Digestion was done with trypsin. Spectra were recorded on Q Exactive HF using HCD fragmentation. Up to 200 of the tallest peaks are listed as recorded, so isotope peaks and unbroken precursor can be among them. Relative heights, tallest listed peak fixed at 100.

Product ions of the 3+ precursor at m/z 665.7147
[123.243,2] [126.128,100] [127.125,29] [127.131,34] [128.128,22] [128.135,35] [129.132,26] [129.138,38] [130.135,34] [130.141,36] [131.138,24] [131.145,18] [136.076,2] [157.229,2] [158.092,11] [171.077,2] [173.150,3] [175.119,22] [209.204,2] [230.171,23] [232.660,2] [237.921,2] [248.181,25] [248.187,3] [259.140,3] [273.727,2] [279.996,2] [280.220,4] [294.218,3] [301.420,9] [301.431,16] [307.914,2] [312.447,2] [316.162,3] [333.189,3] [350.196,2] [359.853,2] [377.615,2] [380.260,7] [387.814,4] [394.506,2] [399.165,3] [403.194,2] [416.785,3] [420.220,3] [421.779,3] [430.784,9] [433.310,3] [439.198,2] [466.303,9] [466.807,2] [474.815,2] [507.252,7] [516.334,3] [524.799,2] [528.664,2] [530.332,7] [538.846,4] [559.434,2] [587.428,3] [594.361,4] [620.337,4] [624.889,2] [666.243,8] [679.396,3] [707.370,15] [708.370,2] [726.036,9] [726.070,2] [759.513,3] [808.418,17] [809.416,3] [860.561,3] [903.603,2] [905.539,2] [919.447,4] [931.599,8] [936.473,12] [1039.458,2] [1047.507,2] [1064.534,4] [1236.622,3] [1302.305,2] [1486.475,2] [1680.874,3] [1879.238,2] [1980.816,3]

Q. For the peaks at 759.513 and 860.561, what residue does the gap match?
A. The two peaks differ by 101.048; this matches threonine (T), residue mass 101.048.

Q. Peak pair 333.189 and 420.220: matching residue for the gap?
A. The difference is 87.031, which corresponds to serine (S), residue mass 87.032.

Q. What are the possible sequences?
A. (tmt)-K(tmt)ATTAQQTSLSSGTR
Probability correct: 99%

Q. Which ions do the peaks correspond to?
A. 175.12 y1 | 333.19 y3 | 420.22 y4 | 507.25 y5 | 620.34 y6 | 707.37 y7 | 808.42 y8 | 936.47 y9 | 1064.53 y10 | 1236.62 y12 | 587.43 b1 | 294.22 b1++ | 759.51 b3 | 380.26 b3++ | 860.56 b4 | 430.78 b4++ | 931.60 b5 | 466.30 b5++ | 530.33 b6++ | 594.36 b7++ | 158.09 y1-NH3 | 259.14 y2-NH3 | 316.16 y3-NH3 | 403.19 y4-NH3 | 919.45 y9-NH3 | 1047.51 y10-NH3 | 421.78 b4-H2O++ | 679.40 b9-H2O++ | 559.43 a1 | 903.60 a5 | 230.17 tag ion | 126.13 tag reporter | 127.13 tag reporter | 127.13 tag reporter | 128.13 tag reporter | 128.14 tag reporter | 129.13 tag reporter | 129.14 tag reporter | 130.14 tag reporter | 130.14 tag reporter | 131.14 tag reporter | 131.15 tag reporter | 466.81 b5++ M+1 | 708.37 y7 M+1 | 809.42 y8 M+1

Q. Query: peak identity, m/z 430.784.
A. Peak m/z 430.784 -> b4++: the first 4 residues (KATT), charge 2+.

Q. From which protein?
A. SURP and G-patch domain-containing protein 2 (Sugp2, Q8CH09), residues 678 to 692.